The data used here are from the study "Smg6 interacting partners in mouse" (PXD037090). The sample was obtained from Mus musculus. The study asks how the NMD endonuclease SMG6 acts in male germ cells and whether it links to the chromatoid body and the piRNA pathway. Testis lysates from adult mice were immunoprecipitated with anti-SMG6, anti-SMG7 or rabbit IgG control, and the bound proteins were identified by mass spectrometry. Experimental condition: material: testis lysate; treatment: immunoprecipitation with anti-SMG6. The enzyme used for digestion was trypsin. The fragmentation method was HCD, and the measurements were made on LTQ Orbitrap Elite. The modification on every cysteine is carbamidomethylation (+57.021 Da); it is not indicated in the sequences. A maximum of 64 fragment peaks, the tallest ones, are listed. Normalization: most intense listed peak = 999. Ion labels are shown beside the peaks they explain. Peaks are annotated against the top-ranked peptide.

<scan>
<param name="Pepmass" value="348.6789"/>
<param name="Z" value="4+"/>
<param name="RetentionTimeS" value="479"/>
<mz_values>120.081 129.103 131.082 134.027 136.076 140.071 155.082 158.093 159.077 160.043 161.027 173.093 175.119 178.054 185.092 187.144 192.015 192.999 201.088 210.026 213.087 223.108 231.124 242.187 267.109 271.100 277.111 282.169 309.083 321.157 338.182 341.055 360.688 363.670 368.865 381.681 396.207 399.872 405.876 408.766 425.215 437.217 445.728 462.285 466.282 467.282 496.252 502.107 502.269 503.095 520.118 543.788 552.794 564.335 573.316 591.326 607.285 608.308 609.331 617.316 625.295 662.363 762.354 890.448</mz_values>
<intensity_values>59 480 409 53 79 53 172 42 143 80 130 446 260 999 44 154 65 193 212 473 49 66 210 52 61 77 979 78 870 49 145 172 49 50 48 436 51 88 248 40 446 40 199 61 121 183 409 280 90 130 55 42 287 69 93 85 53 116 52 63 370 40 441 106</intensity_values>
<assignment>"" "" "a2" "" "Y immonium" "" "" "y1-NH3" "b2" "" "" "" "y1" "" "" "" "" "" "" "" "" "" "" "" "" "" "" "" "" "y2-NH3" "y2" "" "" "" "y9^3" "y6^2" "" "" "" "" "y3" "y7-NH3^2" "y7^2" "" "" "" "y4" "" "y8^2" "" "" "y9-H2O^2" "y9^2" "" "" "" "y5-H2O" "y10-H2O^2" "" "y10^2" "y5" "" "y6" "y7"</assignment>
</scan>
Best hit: SAETLKHEASYR (almost certain)
Formula: C59H94N18O21
Calculated monoisotopic mass: 1390.6841 Da
Precursor mass error: +1.7 ppm
Backbone bonds with an ion: 10 of 11
From protein: Protein CASC3 (Casc3, Q8K3W3)
Organism: Mus musculus